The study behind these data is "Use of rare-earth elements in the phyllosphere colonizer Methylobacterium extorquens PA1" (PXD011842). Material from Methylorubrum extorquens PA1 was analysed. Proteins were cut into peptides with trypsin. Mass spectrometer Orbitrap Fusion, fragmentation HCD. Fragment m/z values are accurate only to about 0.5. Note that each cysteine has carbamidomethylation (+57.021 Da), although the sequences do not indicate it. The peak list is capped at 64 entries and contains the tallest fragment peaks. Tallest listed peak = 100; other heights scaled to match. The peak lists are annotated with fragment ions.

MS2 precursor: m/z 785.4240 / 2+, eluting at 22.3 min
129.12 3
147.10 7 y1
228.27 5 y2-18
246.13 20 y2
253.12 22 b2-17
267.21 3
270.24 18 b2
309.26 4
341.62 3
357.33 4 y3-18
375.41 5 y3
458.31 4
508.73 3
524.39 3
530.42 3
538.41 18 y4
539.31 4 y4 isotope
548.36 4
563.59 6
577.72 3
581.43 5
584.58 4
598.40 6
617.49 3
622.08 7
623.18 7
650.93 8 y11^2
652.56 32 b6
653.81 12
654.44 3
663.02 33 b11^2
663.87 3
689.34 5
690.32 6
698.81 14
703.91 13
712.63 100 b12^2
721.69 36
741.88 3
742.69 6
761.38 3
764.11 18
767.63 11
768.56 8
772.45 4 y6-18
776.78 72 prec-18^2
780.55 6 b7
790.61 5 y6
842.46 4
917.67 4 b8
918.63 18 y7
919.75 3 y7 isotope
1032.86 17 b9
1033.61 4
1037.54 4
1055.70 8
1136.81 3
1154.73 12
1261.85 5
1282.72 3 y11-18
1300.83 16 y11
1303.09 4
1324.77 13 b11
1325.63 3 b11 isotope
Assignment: LRPGIDKHDYEVK [99%]
Mods: none; Calculated monoisotopic mass: 1568.8311 Da; Mass error: +1.5 ppm; Matched intensity: 63%; Backbone bonds with an ion: 8 of 12; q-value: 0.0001